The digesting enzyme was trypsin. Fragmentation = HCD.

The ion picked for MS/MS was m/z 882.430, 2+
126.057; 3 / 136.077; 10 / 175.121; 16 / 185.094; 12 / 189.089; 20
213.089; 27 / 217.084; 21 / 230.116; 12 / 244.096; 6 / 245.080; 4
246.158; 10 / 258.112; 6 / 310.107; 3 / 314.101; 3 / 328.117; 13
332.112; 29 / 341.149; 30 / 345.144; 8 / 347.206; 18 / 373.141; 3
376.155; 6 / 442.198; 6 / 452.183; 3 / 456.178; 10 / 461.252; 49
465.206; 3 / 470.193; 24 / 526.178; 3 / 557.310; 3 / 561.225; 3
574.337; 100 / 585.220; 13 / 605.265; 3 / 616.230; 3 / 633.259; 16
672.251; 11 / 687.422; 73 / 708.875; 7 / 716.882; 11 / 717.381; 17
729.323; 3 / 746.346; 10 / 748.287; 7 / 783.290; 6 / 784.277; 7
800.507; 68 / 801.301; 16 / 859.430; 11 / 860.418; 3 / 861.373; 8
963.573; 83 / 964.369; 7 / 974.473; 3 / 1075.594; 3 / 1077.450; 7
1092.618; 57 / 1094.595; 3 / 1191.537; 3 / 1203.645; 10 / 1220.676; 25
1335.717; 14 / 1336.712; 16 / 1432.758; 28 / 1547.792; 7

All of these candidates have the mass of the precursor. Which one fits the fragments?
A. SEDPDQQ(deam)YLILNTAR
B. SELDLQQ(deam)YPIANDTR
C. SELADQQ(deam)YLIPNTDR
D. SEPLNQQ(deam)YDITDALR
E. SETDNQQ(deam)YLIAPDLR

(A)

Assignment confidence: 0.99
What each peak is: [(175.121, "y1"), (246.158, "y2"), (347.206, "y3"), (461.252, "y4"), (574.337, "y5"), (687.422, "y6"), (800.507, "y7"), (963.573, "y8"), (1092.618, "y9"), (1220.676, "y10"), (1432.758, "y12"), (716.882, "y12 2+"), (1547.792, "y13"), (217.084, "b2"), (332.112, "b3"), (672.251, "b6"), (801.301, "b7"), (964.369, "b8"), (1077.450, "b9"), (557.310, "y5-NH3"), (1075.594, "y9-NH3"), (1203.645, "y10-NH3"), (314.101, "b3-H2O"), (526.178, "b5-H2O"), (783.290, "b7-H2O"), (784.277, "b7-NH3"), (189.089, "a2"), (185.094, "DP-CO internal"), (213.089, "DP internal"), (230.116, "QQ(deam)-CO internal"), (244.096, "DQ internal"), (245.080, "ED internal"), (258.112, "QQ(deam) internal"), (328.117, "DPD internal"), (341.149, "PDQ internal"), (373.141, "DQQ(deam) internal"), (456.178, "DPDQ internal"), (470.193, "PDQQ(deam) internal"), (633.259, "PDQQ(deam)Y internal"), (746.346, "PDQQ(deam)YL internal"), (136.077, "immonium Y"), (717.381, "y12 2+ 13C")]